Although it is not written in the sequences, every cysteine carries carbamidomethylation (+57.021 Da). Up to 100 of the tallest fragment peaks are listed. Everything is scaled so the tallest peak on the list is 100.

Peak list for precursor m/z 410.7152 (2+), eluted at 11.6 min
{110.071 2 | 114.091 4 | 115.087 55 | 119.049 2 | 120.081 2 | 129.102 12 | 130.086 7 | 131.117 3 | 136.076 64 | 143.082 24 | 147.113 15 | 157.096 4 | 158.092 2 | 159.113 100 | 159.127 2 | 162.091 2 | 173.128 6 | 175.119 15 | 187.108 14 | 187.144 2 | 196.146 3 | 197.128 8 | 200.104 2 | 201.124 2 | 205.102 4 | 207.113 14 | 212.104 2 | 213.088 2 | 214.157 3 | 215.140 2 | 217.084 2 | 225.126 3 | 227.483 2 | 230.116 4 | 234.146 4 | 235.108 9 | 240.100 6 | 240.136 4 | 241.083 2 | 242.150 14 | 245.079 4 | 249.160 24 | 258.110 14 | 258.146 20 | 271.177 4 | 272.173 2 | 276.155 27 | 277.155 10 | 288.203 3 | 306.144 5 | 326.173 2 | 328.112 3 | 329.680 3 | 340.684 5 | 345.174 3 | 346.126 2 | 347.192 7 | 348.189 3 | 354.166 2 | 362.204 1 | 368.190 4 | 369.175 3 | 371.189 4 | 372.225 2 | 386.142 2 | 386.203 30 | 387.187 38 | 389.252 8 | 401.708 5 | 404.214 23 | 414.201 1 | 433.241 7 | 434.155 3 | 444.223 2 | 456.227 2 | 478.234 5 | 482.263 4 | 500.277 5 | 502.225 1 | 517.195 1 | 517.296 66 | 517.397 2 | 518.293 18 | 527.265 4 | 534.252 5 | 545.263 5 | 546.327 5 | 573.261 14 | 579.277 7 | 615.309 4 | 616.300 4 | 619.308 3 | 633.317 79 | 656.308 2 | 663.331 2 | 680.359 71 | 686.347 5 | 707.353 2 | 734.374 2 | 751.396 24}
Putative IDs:
1. QLTMAEK	90%
Neutral mass: 819.416 Da
Order not fixed by the main ion series: Q1-L2
Assigned peaks:
129.102: y1-H2O
130.086: y1-NH3
147.113: y1
214.157: a2
225.126: b2-NH3
242.150: b2
258.146: y2-H2O
276.155: y2
326.173: b3-NH3
347.192: y3
401.708: p-H2O²⁺
456.227: b4-H2O
478.234: y4
527.265: b5-H2O
579.277: y5
656.308: b6-H2O

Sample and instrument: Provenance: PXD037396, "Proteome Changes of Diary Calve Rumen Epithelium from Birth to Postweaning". Sample species: Bos taurus. Recorded for this sample: strain: Holstein; material: rumen epithelium. Digest: trypsin. The measurements used Q Exactive HF as the mass spectrometer and HCD for fragmentation.